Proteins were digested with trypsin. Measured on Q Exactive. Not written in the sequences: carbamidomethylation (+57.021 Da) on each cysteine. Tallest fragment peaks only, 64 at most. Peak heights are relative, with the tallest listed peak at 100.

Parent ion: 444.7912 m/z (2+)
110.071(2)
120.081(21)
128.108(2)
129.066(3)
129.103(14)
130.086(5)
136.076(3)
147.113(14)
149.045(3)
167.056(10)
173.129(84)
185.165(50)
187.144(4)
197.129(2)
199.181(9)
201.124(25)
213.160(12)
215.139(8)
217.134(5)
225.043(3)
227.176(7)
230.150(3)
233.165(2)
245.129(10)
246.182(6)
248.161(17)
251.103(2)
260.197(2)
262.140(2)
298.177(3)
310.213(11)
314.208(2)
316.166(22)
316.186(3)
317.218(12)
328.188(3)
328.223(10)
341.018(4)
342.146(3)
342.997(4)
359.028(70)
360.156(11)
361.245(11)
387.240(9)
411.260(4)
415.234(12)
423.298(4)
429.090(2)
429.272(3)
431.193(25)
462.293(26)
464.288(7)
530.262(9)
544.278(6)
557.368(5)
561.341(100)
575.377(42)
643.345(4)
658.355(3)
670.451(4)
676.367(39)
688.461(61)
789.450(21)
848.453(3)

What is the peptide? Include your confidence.
SLILTLTK (99%)

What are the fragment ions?
  129.103 y1-18
  130.086 y1-17
  147.113 y1
  173.129 a2
  201.124 b2
  230.150 y2-18
  248.161 y2
  298.177 internal TLT-18
  310.213 internal ILT-18
  314.208 b3
  316.186 internal TLT
  328.223 internal ILT
  361.245 y3
  429.272 internal LTLT
  462.293 y4
  557.368 y5-18
  575.377 y5
  670.451 y6-18
  688.461 y6

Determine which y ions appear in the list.
y1, y2, y3, y4, y5 and y6.

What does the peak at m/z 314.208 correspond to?
Peak at m/z 314.208, assigned b3: the first 3 residues (SLI), charge 1+.

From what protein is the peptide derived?
UvrABC system protein B (uvrB, A0A0B7GWA5, Treponema phagedenis), residues 446 to 453 (not unique: other genes encoding it, 4).